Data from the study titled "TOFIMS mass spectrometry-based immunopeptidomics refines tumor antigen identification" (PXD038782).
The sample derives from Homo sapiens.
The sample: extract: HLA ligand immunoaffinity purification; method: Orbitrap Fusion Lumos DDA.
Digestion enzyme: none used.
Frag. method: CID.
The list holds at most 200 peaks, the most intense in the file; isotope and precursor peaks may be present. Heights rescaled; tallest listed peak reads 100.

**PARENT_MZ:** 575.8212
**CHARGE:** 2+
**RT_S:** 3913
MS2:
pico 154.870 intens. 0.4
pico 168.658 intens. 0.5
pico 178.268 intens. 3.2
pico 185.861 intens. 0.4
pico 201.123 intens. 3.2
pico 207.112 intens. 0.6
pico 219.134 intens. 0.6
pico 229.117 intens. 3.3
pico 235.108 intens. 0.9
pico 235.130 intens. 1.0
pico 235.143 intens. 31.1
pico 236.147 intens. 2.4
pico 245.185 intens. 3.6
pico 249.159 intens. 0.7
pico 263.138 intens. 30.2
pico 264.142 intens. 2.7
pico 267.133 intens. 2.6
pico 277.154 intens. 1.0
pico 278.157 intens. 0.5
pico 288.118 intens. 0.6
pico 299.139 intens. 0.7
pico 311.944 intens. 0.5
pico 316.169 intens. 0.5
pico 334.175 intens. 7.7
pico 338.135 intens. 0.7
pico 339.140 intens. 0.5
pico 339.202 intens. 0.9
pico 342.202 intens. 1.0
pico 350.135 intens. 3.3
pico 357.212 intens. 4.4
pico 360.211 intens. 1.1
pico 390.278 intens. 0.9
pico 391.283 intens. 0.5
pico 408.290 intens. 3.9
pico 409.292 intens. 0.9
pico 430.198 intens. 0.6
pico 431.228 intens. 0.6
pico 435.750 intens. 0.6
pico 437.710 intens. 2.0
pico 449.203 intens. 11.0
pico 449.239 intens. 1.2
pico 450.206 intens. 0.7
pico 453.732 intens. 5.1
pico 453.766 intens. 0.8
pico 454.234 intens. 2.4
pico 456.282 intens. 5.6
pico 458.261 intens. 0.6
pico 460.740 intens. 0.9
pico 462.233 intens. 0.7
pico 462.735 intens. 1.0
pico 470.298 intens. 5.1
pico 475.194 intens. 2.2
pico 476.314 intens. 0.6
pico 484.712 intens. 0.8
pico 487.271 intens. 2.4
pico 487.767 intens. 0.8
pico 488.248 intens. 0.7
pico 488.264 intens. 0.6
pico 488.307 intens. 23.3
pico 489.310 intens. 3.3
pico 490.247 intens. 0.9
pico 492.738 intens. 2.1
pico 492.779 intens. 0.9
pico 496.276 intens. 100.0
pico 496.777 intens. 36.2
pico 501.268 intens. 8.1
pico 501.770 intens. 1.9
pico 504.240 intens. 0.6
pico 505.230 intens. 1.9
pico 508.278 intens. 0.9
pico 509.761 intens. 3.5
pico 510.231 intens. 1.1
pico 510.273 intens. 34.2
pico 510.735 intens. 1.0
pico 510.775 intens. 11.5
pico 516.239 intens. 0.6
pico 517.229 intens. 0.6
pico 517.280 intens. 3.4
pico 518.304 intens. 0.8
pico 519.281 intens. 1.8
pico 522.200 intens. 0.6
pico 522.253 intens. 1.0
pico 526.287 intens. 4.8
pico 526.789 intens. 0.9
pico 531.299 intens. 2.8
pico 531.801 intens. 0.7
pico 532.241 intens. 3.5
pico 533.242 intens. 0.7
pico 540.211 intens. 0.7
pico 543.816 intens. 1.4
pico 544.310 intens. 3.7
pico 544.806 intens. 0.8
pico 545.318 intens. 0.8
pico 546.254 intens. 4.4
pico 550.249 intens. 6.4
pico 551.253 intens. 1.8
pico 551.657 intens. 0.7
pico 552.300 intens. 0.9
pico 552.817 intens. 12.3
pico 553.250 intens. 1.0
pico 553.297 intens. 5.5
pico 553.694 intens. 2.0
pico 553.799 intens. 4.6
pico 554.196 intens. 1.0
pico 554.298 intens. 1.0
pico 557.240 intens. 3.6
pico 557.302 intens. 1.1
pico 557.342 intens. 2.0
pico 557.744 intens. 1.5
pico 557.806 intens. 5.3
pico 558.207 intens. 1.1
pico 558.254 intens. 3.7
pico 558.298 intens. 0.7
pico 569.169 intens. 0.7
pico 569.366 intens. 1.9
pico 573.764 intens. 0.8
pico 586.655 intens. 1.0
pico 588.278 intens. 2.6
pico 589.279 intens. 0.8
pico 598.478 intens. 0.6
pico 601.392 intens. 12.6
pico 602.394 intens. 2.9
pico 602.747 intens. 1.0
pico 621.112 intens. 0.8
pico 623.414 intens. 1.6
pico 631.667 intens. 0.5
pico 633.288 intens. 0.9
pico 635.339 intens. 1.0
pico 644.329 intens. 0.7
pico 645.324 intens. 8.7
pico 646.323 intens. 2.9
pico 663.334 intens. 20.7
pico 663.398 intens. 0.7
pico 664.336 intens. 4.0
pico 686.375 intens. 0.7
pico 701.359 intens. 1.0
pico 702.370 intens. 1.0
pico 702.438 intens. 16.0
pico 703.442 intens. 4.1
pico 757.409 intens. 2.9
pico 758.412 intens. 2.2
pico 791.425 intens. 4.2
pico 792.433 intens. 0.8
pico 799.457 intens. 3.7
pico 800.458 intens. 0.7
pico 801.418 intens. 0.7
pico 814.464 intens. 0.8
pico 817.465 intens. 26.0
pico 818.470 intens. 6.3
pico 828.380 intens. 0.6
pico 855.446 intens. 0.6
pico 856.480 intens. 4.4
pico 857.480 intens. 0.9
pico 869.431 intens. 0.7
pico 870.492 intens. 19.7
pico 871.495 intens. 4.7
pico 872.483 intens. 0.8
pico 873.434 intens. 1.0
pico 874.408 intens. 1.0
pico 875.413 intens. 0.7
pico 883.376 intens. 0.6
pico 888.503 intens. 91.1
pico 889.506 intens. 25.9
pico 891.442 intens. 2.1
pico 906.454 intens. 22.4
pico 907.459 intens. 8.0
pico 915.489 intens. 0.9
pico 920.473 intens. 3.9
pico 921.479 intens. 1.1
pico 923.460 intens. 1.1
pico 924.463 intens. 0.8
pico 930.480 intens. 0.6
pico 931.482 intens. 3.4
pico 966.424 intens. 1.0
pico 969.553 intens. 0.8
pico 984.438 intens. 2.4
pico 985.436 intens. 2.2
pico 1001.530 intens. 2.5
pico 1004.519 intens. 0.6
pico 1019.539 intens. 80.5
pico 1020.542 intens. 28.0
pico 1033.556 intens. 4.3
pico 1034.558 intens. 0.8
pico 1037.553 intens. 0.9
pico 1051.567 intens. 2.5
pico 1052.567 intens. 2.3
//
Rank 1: VYADTIKDLL - 0.99
Modifications: none
Calculated monoisotopic mass: 1149.6281 Da
Precursor error: -0.3 ppm
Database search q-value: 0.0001
Protein's organism: Homo sapiens
Residues whose order the peaks leave open: none
Matched peaks:
- 201.123: internal DL-28
- 207.112: internal YA-28
- 229.117: internal DL
- 235.108: internal YA
- 235.143: a(2)
- 236.147: a(2) 13C
- 245.185: y(2)
- 263.138: b(2)
- 264.142: b(2) 13C
- 288.118: internal ADT
- 316.169: b(3)-18
- 334.175: b(3)
- 342.202: y(3)-18
- 350.135: internal YAD
- 357.212: internal IKD
- 360.211: y(3)
- 435.750: y(8)-18^2+
- 449.203: b(4)
- 450.206: b(4) 13C
- 453.732: b(8)^2+
- 454.234: b(8)^2+ 13C
- 458.261: internal DTIK
- 470.298: y(4)-18
- 488.307: y(4)
- 489.310: y(4) 13C
- 501.268: b(9)-18^2+
- 501.770: b(9)-18^2+ 13C
- 510.273: b(9)^2+
- 510.775: b(9)^2+ 13C
- 517.280: y(9)-18^2+
- 522.253: a(5)
- 526.287: y(9)^2+
- 526.789: y(9)^2+ 13C
- 532.241: b(5)-18
- 533.242: b(5)-18 13C
- 550.249: b(5)
- 551.253: b(5) 13C
- 601.392: y(5)
- 602.394: y(5) 13C
- 635.339: a(6)
- 645.324: b(6)-18
- 646.323: b(6)-18 13C
- 663.334: b(6)
- 664.336: b(6) 13C
- 702.438: y(6)
- 703.442: y(6) 13C
- 791.425: b(7)
- 792.433: b(7) 13C
- 799.457: y(7)-18
- 800.458: y(7)-18 13C
- 817.465: y(7)
- 818.470: y(7) 13C
- 870.492: y(8)-18
- 871.495: y(8)-18 13C
- 888.503: y(8)
- 889.506: y(8) 13C
- 906.454: b(8)
- 907.459: b(8) 13C
- 1001.530: b(9)-18
- 1019.539: b(9)
- 1020.542: b(9) 13C
- 1033.556: y(9)-18
- 1034.558: y(9)-18 13C
- 1051.567: y(9)
- 1052.567: y(9) 13C